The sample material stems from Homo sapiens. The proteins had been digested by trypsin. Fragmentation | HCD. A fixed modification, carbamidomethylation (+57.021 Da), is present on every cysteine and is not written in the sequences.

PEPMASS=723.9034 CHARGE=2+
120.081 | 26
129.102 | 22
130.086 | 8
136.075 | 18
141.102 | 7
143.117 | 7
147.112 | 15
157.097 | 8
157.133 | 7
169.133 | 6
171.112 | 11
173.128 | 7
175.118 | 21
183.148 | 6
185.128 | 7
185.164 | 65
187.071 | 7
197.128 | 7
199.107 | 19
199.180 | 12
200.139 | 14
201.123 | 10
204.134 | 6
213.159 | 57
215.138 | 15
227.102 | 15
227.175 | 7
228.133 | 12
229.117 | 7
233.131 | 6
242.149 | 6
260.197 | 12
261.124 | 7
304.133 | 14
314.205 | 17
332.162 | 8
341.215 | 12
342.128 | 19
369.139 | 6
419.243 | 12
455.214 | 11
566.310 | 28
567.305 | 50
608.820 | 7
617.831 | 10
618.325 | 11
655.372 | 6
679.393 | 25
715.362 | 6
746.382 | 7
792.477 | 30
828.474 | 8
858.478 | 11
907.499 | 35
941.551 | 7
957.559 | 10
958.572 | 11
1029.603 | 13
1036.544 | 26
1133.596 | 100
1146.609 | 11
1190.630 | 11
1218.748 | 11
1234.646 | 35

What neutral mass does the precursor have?
Mass (neutral) 1445.792 Da, computed as (m/z − 1.00728) × 2.

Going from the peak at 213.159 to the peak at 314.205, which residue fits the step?
A residue mass of 101.048, that of threonine (T), matches the observed gap of 101.046.

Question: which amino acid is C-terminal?
That is arginine (R).

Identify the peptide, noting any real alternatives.
VITPEDLLFLMR, 99%

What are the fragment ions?
175.118 = y1, 419.243 = y3, 566.310 = y4, 679.393 = y5, 792.477 = y6, 907.499 = y7, 1036.544 = y8, 1133.596 = y9, 567.305 = y9++, 1234.646 = y10, 617.831 = y10++, 213.159 = b2, 314.205 = b3, 608.820 = y10-H2O++, 185.164 = a2, 171.112 = internal-TP-CO, 197.128 = internal-IT-H2O, 199.107 = internal-TP, 199.180 = internal-LL-CO, 201.123 = internal-DL-CO, 215.138 = internal-IT, 227.102 = internal-PE, 227.175 = internal-LL, 229.117 = internal-DL, 342.128 = internal-PED, 455.214 = internal-PEDL, 715.362 = internal-PEDLLF, 120.081 = immonium F

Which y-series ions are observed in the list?
y1, y3, y4, y5, y6, y7, y8, y9 and y10.

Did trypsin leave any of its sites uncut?
No missed sites.

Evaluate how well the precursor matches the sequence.
The expected m/z is 723.9049, making the error -2.1 ppm.

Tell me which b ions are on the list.
b2 and b3.